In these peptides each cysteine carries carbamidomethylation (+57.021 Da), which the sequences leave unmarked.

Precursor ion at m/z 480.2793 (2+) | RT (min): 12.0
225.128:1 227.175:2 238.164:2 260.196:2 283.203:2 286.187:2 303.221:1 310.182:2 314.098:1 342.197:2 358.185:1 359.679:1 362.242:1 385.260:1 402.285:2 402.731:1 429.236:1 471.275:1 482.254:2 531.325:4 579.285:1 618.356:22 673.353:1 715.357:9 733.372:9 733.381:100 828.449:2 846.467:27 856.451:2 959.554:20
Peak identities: 227.175 -> b2 | 286.187 -> y2-NH3 | 342.197 -> b3 | 358.185 -> y6-H2O 2+ | 385.260 -> y3-NH3 | 402.285 -> y3 | 429.236 -> b4 | 471.275 -> p-H2O 2+ | 531.325 -> y4 | 618.356 -> y5 | 733.381 -> y6 | 828.449 -> y7-H2O | 846.467 -> y7 | 959.554 -> p
Hits: {"LIDSEVKR": "99%"}
Monoisotopic mass: 958.5447 Da
Error: -0.7 ppm
Matched intensity: 82%
Protein match: ATP-dependent zinc metalloprotease FtsH (ftsH, B8H444)
Organism: Caulobacter vibrioides
Observed mass: 958.544 Da
Order not fixed by the main ion series: V6-R8

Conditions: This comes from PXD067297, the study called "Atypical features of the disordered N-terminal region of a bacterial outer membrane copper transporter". Taxonomy: Caulobacter vibrioides NA1000. Conditions of this sample: strain: NA1000; medium: PYE. Digestion protease: trypsin. The instrument used was timsTOF Pro.